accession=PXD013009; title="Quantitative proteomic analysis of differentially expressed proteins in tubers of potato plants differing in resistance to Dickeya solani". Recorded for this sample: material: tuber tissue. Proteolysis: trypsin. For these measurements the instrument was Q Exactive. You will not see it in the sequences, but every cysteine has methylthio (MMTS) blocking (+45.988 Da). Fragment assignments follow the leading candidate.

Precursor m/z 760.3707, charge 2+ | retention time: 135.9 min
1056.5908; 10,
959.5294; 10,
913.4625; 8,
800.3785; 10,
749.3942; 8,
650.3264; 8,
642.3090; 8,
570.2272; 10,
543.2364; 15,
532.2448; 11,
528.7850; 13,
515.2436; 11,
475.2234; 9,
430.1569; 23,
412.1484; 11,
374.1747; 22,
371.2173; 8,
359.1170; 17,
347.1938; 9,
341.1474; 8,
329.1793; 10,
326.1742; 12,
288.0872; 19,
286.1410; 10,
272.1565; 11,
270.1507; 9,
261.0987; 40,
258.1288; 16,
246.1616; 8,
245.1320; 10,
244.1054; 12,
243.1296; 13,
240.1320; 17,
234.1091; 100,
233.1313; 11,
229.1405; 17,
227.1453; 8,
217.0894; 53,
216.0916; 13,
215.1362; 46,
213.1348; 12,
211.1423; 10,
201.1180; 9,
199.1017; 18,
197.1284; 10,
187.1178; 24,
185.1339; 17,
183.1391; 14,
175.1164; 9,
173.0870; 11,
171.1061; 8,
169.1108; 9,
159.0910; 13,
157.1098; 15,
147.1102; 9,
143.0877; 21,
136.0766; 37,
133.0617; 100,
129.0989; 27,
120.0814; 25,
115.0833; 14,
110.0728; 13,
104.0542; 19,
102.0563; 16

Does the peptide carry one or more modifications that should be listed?
No, nothing to report.

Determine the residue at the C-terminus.
Asparagine, i.e. N.

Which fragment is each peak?
133.0617 (y1+); 234.1091 (y2+); 430.1569 (b5+); 374.1747 (int IME); 104.0542 (imm. M); 359.1170 (int ADGD); 102.0563 (imm. E); 543.2364 (b6+); 412.1484 (b5-H2O+); 515.2436 (a6+); 800.3785 (b9+); 329.1793 (y3-H2O+); 286.1410 (int GDI); 475.2234 (int MEIT); 347.1938 (y3+); 913.4625 (b10+); 642.3090 (b7+)

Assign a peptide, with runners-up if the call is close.
AADGDIVSAIMEITN (high)

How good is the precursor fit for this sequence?
Using the theoretical m/z of 760.3691, one obtains an error of +2.2 ppm.

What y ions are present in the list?
y1, y2 and y3.